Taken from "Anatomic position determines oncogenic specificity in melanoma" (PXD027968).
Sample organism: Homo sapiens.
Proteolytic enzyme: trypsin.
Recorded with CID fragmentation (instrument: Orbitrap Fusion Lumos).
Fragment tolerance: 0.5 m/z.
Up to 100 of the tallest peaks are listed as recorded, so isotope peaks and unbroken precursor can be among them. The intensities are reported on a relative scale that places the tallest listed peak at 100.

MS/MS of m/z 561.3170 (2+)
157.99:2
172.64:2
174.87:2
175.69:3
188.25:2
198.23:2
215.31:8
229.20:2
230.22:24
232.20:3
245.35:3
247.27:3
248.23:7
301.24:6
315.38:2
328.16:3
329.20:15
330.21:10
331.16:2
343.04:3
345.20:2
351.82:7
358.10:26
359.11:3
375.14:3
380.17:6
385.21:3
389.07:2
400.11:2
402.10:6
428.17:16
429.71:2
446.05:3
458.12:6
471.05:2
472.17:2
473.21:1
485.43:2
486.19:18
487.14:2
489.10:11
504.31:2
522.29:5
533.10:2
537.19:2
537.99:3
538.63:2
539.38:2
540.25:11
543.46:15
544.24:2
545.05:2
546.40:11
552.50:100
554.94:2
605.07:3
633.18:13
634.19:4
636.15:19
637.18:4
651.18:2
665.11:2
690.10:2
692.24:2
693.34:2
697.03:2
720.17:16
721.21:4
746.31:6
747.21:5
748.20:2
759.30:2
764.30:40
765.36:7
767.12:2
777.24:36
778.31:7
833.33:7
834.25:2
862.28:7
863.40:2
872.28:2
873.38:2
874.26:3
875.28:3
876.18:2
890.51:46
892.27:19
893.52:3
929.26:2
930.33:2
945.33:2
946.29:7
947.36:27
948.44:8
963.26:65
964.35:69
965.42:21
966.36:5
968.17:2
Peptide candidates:
1) (+229.16)-QQFSGIGR 99%
Elemental formula: C46[13C]4H81N14[15N]O14
Intensity explained: 48%
Bonds covered: 7 of 7
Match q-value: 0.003
Source protein: Probable ATP-dependent RNA helicase DDX17 (DDX17, Q92841)
Location: 677-684
Neutral mass: 1120.619 Da
Residues the ladder does not order: none
Ion assignments: y(1) at 174.87, y(3) at 345.20, b(1) at 358.10, b(1) isotope at 359.11, y(4) at 402.10, a(2) at 458.12, y(5)-H2O at 471.05, y(5)-NH3 at 472.17, b(2) at 486.19, b(2) isotope at 487.14, y(5) at 489.10, precursor-H2O²⁺ at 552.50, b(3) at 633.18, b(3) isotope at 634.19, y(6) at 636.15, y(6) isotope at 637.18, b(4) at 720.17, b(4) isotope at 721.21, y(7)-H2O at 746.31, y(7) at 764.30, y(7) isotope at 765.36, b(5) at 777.24, b(5) isotope at 778.31, b(6)-NH3 at 873.38, b(6) at 890.51, b(7) at 947.36, b(7) isotope at 948.44